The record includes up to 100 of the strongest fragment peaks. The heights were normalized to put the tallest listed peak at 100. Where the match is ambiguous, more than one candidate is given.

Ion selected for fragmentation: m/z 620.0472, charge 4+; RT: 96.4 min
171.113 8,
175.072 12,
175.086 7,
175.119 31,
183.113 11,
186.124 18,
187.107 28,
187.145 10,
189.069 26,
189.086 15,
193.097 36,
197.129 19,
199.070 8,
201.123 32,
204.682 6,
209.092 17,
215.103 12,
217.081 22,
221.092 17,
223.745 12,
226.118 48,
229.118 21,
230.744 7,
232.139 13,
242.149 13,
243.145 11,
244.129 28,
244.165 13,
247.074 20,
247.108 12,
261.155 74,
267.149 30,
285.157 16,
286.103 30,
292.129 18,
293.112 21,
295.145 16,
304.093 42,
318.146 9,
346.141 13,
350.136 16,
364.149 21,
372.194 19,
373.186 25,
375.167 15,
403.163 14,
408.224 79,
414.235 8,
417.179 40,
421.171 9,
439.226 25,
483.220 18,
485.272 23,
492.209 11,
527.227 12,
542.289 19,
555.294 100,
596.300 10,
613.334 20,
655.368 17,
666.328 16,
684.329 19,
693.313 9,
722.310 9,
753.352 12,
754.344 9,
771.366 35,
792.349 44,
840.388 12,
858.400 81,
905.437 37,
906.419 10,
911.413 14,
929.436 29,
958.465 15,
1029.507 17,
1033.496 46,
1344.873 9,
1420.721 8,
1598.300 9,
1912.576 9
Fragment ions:
- y2, 261.155
- y3, 408.224
- y4, 555.294
- y5, 684.329
- y6, 771.366
- y7, 858.400
- y8, 929.436
- b3, 292.129
- b4, 421.171
- b5, 492.209
- b8, 792.349
- b9, 905.437
- b10, 1033.496
- y2-H2O, 243.145
- y2-NH3, 244.129
- y5-H2O, 666.328
- y6-H2O, 753.352
- y6-NH3, 754.344
- y7-H2O, 840.388
- b4-H2O, 403.163
- internal MDV, 346.141
- internal GYE, 350.136
- internal YEA, 364.149
- internal GKDI, 414.235
- internal LGMD, 417.179
- internal KDIQ, 485.272
First choice: AGYEAGKDIQLGMDVASSEFFNK
How sure: near certain, 99%
Alternatives: none in contention
Mods: none
Error: +0.7 ppm
Explained intensity: 46%
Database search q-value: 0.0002
Protein: Enolase (eno, A0A0B6AWN1)
Position in protein: 229-251
Species: Priestia megaterium

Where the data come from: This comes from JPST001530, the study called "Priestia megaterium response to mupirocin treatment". Sample source (organism): Priestia megaterium NBRC 15308 = ATCC 14581. Recorded for this sample: strain: NBRC 15308 (ATCC 14581). Protein digestion was performed with trypsin. The spectra were recorded on Q Exactive.